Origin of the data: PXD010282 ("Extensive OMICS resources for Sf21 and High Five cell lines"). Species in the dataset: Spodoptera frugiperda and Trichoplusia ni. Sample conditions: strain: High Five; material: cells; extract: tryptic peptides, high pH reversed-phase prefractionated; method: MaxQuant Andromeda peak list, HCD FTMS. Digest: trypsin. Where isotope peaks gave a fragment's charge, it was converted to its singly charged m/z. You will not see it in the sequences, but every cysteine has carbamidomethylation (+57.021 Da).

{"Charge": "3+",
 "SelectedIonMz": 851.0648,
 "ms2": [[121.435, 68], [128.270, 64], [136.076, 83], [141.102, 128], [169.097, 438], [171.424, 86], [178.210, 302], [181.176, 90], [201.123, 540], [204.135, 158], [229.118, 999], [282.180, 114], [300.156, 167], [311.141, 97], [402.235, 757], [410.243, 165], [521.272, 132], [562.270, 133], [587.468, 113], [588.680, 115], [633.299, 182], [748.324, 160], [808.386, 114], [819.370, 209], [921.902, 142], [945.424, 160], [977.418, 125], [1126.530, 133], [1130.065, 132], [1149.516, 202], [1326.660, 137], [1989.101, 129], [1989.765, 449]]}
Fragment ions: y2 +GK = 204.135; y4 +PT = 402.235; y5 +C = 562.270; y6 +A = 633.299; y7 +D = 748.324; y8 +A = 819.370; y17 2+ = 921.902; y21 2+ = 1126.530; b2 +VE = 229.118; b3 +A = 300.156; y18-NH3 2+ = 977.418; b15-H2O 2+ = 808.386; a2 = 201.123; AP-CO internal = 141.102; AP internal = 169.097; PAI internal = 282.180; PAIQ internal = 410.243; immonium Y = 136.076
Top candidate: VEAPAIQYTSTHM[+15.9949]STVADACPTGK
P(correct): 90%
Alternative assignments: none
Elemental formula: C107H171N29O39S2
Theoretical neutral mass: 2550.1730 Da
Bond coverage: 9 of 23
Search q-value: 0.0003
Species: Trichoplusia ni
Measured neutral mass: 2550.173 Da